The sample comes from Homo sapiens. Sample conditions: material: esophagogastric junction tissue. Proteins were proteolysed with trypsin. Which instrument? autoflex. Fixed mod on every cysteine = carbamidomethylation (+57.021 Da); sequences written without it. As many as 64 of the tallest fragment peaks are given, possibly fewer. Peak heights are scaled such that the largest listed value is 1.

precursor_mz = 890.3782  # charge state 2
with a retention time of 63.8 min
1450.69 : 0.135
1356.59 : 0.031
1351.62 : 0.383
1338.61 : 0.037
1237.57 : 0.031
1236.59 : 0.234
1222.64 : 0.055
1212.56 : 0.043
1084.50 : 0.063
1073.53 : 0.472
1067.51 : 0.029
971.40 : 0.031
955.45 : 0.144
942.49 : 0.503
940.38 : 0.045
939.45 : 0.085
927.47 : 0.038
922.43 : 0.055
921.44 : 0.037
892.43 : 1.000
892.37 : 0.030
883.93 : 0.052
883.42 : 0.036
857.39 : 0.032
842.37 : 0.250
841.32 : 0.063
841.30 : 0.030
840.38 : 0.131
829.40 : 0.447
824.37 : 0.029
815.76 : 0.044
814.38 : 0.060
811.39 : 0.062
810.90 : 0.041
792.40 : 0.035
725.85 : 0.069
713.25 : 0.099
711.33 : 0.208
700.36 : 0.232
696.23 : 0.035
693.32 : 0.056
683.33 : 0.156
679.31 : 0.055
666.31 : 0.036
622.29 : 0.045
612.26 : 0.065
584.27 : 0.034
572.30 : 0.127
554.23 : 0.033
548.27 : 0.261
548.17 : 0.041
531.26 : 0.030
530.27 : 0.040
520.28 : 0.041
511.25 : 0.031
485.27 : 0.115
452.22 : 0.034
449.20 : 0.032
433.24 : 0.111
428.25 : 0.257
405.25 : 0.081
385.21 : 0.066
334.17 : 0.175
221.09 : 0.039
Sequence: TVYFAEEVQCEGNSF
Match probability: 0.90
Alternative assignments: none found
Elemental formula: C78H110N18O28S | Calculated mass: 1778.7458 Da | Explained intensity: 14% | Bonds covered: 6 of 14 | Protein: Cysteine and glycine-rich protein 1 (CSRP1, P21291) | Residues: 16-30
Identified fragments:
711.33	b(6)
683.33	a(6)
840.38	b(7)
713.25	y(6)
939.45	b(8)
841.32	y(7)
693.32	b(6)-H2O
940.38	y(8)
921.44	b(8)-H2O
696.23	y(6)-NH3
511.25	b(4)
1356.59	b(11)
1067.51	b(9)